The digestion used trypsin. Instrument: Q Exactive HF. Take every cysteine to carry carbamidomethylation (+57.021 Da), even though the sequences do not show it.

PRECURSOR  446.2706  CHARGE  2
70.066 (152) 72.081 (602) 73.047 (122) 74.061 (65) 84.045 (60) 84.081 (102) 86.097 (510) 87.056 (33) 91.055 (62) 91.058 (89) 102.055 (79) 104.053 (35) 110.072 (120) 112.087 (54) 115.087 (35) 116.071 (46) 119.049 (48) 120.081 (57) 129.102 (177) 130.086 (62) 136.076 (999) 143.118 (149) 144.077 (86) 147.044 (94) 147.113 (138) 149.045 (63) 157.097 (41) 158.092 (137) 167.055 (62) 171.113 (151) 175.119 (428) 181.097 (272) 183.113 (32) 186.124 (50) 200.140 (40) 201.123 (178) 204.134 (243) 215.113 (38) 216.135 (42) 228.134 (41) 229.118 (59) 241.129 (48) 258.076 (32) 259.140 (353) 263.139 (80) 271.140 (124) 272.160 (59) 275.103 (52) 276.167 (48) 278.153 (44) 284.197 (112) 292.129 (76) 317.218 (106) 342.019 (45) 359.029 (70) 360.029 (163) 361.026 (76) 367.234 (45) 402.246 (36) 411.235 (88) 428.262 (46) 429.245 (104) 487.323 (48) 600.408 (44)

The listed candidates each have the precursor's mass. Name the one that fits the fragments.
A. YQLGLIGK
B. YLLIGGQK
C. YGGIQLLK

A
Tally of matched b and y ions: 6 for A, 1 for B and 1 for C.

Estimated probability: 98%
Matched peaks: [(147.113, "y1"), (204.134, "y2"), (317.218, "y3"), (487.323, "y5"), (600.408, "y6"), (292.129, "b2"), (129.102, "y1-H2O"), (130.086, "y1-NH3"), (186.124, "y2-H2O"), (275.103, "b2-NH3"), (284.197, "int(LGL)"), (84.045, "imm(Q-NH3)"), (84.081, "imm(K-NH3)"), (86.097, "imm(L/I)"), (136.076, "imm(Y)")]